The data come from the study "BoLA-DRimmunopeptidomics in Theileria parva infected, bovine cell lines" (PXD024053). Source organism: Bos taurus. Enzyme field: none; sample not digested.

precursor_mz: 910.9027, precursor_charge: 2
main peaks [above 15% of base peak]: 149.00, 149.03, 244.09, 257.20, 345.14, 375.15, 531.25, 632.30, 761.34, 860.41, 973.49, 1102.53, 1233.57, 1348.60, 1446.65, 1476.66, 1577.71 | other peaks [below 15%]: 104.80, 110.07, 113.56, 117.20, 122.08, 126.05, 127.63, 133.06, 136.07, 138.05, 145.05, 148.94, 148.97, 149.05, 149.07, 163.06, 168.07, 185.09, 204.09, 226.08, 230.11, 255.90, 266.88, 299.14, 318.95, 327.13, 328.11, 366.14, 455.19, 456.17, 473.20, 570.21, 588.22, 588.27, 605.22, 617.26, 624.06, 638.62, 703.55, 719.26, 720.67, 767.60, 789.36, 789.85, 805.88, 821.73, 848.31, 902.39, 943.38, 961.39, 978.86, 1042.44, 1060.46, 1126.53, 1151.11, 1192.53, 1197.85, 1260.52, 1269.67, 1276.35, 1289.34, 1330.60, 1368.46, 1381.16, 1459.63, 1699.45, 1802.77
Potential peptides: {"DQTQDMELVETRPSGD": "high"}
Mods: none | Formula: C72H117N21O32S | Explained intensity: 74% | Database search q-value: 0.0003 | Neutral mass: 1819.791 Da
Peak annotations: internal-PS (185.09), b2-H2O (226.08), internal-QT (230.11), b2 (244.09), b3-H2O (327.13), b3-NH3 (328.11), b3 (345.14), y4 (375.15), b4-H2O (455.19), b4-NH3 (456.17), b4 (473.20), y5 (531.25), b5-H2O (570.21), b5 (588.22), y6 (632.30), b6 (719.26), y7 (761.34), y14²⁺ (789.36), b7 (848.31), y8 (860.41), p-NH3²⁺ (902.39), b8-H2O (943.38), b8 (961.39), y9 (973.49), b9-H2O (1042.44), b9 (1060.46), y10 (1102.53), y11 (1233.57), y12-H2O (1330.60), y12 (1348.60), b12 (1446.65), y13-NH3 (1459.63), y13 (1476.66), y14 (1577.71)